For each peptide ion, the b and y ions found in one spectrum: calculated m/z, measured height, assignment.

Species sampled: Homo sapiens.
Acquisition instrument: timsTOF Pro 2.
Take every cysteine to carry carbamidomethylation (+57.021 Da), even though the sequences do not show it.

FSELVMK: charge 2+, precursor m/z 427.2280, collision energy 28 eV
  619.348, 1000 y5
  278.153, 829 y2
  706.380, 674 y6
  377.222, 631 y3
  490.306, 455 y4
  576.303, 385 b5

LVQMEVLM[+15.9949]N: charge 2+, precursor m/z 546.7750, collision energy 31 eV
  341.218, 1000 b3
  492.249, 888 y4
  880.390, 847 y7
  601.301, 765 b5
  472.259, 753 b4
  393.180, 718 y3
  752.332, 700 y6
  813.454, 518 b7
  700.370, 512 b6
  280.096, 471 y2
  979.459, 394 y8

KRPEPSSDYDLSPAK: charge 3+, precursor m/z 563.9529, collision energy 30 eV
  304.679, 1000 b5(2+)
  590.280, 829 y11(2+)
  515.319, 813 y5
  402.235, 797 y4
  782.416, 786 b7
  736.854, 636 b13(2+)
  695.383, 476 b6
  793.409, 417 y7
  630.346, 364 y6

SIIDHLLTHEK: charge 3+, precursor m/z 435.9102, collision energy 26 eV
  439.248, 1000 y7(2+)
  496.762, 755 y8(2+)
  514.262, 692 y4
  740.430, 572 y6
  992.516, 502 y8
  370.719, 482 y6(2+)
  553.304, 482 y9(2+)
  627.346, 471 y5
  877.489, 175 y7
  413.214, 163 y3
  609.846, 62 y10(2+)

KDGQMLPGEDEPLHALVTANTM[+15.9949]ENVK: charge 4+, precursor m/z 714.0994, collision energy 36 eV
  560.250, 1000 b5
  673.334, 684 b6
  429.209, 530 b4
  737.350, 528 y6
  705.832, 523 b13(2+)
  1059.020, 454 b20(2+)
  461.719, 452 y8(2+)
  915.956, 425 b17(2+)
  369.179, 372 y6(2+)
  827.435, 370 y15(2+)
  866.422, 352 b16(2+)
  360.224, 347 y3
  536.242, 341 b10(2+)
  512.242, 339 y9(2+)
  301.151, 334 b3
  1023.478, 323 y9
  922.430, 321 y8
  966.480, 312 b18(2+)
  426.200, 281 y7(2+)
  851.393, 281 y7
  956.451, 276 b9
  891.956, 270 y16(2+)
  489.267, 254 y4
  809.880, 232 b15(2+)
  827.408, 227 b8
  774.362, 214 b14(2+)
  1109.544, 214 b21(2+)
  1122.546, 209 y10
  244.129, 198 b2
  636.302, 196 y5
  1091.028, 180 y20(2+)
  1556.810, 156 y14
  1071.478, 143 b10
  649.290, 120 b12(2+)
  561.777, 47 y10(2+)